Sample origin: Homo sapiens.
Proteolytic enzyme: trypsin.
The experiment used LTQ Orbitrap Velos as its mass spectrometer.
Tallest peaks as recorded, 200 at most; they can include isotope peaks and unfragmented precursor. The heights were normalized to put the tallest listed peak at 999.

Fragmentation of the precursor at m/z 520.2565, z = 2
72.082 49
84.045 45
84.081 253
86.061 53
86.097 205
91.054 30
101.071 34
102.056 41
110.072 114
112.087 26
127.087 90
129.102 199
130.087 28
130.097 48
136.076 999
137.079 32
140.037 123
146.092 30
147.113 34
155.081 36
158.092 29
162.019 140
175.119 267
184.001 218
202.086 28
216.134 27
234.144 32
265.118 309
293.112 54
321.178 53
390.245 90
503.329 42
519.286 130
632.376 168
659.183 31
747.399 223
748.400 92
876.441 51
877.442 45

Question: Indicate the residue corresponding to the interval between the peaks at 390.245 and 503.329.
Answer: The spacing comes out at 113.084. That corresponds to leucine or isoleucine (L/I), residue mass 113.084.

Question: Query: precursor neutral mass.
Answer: 1038.498 Da, calculated as (m/z − 1.00728) × 2.

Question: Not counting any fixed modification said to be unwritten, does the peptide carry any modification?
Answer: No, nothing to report.

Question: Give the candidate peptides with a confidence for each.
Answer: {"YEDEISKR": 0.99}

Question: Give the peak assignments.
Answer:
Imm-Y: 136.076
a2: 265.118
y1: 175.119
Imm-K-NH3: 84.081
y6: 747.399
Imm-L/I: 86.097
y5: 632.376
y6 isotope: 748.400
y3: 390.245
b2: 293.112
y7: 876.441
Imm-E-H2O: 84.045
y7 isotope: 877.442
y4: 503.329
Imm-E: 102.056
Imm-Y isotope: 137.079
y1-NH3: 158.092
SK internal: 216.134
Imm-R-NH3: 112.087

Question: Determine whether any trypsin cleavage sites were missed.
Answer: The chain stayed uncut after K7, which makes 1.

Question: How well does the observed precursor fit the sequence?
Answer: Against the calculated m/z of 520.2564, the error is +0.2 ppm.